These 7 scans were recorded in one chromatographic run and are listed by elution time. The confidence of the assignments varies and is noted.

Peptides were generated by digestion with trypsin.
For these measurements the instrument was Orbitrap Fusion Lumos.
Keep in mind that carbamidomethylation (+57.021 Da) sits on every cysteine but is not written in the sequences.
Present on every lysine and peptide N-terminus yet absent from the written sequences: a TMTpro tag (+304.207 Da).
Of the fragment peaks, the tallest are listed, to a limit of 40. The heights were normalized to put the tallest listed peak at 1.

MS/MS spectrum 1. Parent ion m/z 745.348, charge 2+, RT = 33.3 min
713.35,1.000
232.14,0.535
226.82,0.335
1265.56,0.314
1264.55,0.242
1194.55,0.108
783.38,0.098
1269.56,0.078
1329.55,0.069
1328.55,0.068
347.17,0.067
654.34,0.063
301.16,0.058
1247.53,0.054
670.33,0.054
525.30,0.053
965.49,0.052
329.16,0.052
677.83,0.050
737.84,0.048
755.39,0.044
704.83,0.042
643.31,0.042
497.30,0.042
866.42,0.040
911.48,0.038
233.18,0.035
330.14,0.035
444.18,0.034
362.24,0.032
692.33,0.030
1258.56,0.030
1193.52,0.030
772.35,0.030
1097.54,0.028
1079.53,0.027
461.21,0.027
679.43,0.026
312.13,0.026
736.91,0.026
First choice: GYEEM(ox)VNN(deam)GR
Match confidence: 99%
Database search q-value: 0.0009
Interpreted peaks: 232.14 is y2, 329.16 is y3-H2O, 330.14 is y3-NH3, 347.17 is y3, 362.24 is b1, 444.18 is y4-NH3, 461.21 is y4, 497.30 is a2, 525.30 is b2, 643.31 is y6-CH4SO, 654.34 is b3, 713.35 is precursor-CH4SO++, 755.39 is a4, 783.38 is b4, 866.42 is b5-CH4SO, 965.49 is b6-CH4SO, 1079.53 is b7-CH4SO, 1194.55 is b8-CH4SO, 1258.56 is b8

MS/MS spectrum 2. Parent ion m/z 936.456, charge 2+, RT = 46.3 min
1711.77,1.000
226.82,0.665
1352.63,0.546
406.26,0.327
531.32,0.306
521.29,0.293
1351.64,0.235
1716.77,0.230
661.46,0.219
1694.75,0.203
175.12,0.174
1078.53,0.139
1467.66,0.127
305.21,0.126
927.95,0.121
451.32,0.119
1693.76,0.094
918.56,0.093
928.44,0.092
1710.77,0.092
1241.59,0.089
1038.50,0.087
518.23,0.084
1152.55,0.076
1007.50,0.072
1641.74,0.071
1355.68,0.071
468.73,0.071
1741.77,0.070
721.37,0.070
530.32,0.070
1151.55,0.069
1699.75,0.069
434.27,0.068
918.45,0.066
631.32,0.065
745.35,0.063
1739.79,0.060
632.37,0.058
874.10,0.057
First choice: TDAQ(deam)NTAAYIGNGDR
Match confidence: 98%
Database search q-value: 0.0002
Interpreted peaks: 175.12 is y1, 305.21 is whole tag, 406.26 is b1, 468.73 is y9++, 518.23 is y5, 521.29 is b2, 631.32 is y6, 721.37 is b4, 918.45 is b6-H2O, 927.95 is precursor-NH3++, 1007.50 is b7, 1078.53 is b8, 1151.55 is y11, 1152.55 is y11 isotope, 1241.59 is b9, 1351.64 is y13

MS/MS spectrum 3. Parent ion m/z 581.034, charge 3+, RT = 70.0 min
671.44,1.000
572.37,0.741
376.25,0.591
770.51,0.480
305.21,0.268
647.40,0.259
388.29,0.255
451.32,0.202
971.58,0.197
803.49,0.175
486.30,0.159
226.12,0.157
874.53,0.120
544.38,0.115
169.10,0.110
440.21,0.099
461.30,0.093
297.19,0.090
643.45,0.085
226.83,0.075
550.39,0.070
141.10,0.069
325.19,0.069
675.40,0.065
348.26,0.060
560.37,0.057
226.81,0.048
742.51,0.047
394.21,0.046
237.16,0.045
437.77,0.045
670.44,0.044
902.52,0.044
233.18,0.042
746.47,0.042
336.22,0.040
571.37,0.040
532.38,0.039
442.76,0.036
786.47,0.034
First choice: APVVVPAGVD(-h2o)VK
Match confidence: 90%
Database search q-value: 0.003
Interpreted peaks: 141.10 is internal PA-CO, 169.10 is internal PA, 226.12 is internal PAG, 305.21 is whole tag, 325.19 is internal VPAG, 348.26 is a1, 376.25 is b1, 437.77 is y6++, 451.32 is y1, 486.30 is y7++, 532.38 is y2-H2O, 544.38 is a3, 550.39 is y2, 572.37 is b3, 643.45 is a4, 647.40 is y3, 671.44 is b4, 742.51 is a5, 746.47 is y4, 770.51 is b5, 786.47 is y5-NH3, 803.49 is y5, 874.53 is y6, 971.58 is y7

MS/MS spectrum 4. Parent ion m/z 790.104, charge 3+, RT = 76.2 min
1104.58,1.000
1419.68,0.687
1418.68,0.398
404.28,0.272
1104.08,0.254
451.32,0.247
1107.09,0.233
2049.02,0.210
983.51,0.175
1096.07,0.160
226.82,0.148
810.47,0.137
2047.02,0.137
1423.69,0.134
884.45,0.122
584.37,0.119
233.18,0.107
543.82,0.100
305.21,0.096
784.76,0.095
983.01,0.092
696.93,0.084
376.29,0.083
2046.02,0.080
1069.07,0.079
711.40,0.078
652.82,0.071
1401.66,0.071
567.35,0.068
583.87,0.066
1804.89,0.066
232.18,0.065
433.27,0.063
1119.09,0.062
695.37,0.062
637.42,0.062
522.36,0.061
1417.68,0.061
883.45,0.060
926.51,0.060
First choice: VYSGVVNSGDTVLNSVK + a sodium ion in place of a proton (+21.982 Da) (site open)
Match confidence: 40%
Interpreted peaks: 305.21 is whole tag, 376.29 is a1, 404.28 is b1, 451.32 is y1, 567.35 is b2, 637.42 is y3, 711.40 is b4, 810.47 is b5, 983.01 is y16++, 983.51 is y16++ isotope

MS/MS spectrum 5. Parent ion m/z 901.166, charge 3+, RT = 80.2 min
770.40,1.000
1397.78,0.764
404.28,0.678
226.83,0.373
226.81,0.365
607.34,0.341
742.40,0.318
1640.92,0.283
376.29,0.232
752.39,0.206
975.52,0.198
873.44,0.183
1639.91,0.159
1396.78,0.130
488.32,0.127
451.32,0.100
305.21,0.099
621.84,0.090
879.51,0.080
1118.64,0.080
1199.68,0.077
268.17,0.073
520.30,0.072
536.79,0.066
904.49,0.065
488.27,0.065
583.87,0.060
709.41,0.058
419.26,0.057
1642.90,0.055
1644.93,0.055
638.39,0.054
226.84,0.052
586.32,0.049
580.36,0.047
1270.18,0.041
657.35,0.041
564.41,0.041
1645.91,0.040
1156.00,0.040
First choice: WGVS(fo)AAAPVAAAAAGPAAAVEEK
Match confidence: 35%
Interpreted peaks: 305.21 is whole tag, 451.32 is y1, 580.36 is y2, 709.41 is y3, 879.51 is y5, 904.49 is b6, 975.52 is b7, 1118.64 is y8

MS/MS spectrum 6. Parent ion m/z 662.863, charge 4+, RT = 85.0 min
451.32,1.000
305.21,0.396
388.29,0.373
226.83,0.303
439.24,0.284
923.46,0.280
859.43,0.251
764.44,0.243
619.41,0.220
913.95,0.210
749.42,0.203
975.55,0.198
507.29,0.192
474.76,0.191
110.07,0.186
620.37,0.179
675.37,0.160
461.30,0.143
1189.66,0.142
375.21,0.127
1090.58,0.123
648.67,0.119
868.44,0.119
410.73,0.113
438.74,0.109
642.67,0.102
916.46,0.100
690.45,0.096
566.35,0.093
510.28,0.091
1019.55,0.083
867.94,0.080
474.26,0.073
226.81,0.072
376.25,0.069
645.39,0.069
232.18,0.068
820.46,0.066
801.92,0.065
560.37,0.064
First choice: AMIEAGAAAVHFEDQLAS(-h2o)VK
Match confidence: 90%
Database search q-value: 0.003
Interpreted peaks: 110.07 is imm H, 305.21 is whole tag, 376.25 is b1, 451.32 is y1, 507.29 is b2, 619.41 is y3, 620.37 is b3, 690.45 is y4, 749.42 is b4, 801.92 is b13++, 820.46 is b5, 859.43 is b14++, 923.46 is b15++, 1019.55 is b8, 1090.58 is b9, 1189.66 is b10

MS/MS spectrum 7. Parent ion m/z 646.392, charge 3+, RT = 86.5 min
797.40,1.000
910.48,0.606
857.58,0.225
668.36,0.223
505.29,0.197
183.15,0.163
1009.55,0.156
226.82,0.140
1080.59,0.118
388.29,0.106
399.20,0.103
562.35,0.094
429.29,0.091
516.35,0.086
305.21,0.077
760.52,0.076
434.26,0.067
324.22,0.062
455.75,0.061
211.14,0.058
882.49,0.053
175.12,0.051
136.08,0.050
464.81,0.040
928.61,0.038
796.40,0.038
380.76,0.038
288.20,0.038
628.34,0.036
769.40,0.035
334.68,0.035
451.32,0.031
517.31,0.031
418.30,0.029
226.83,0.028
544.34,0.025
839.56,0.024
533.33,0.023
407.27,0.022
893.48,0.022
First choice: EAYELVAPILT(-h2o)K
Match confidence: 90%
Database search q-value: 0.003
Interpreted peaks: 136.08 is imm Y, 183.15 is internal PI-CO, 211.14 is internal PI, 305.21 is whole tag, 324.22 is y3++, 380.76 is y4++, 407.27 is internal PILT(-h2o), 429.29 is y5++, 434.26 is b1, 451.32 is y1, 464.81 is y6++, 505.29 is b2, 516.35 is y2-H2O, 668.36 is b3, 760.52 is y4, 769.40 is a4, 797.40 is b4, 839.56 is y5-H2O, 857.58 is y5, 882.49 is a5, 910.48 is b5, 928.61 is y6, 1009.55 is b6, 1080.59 is b7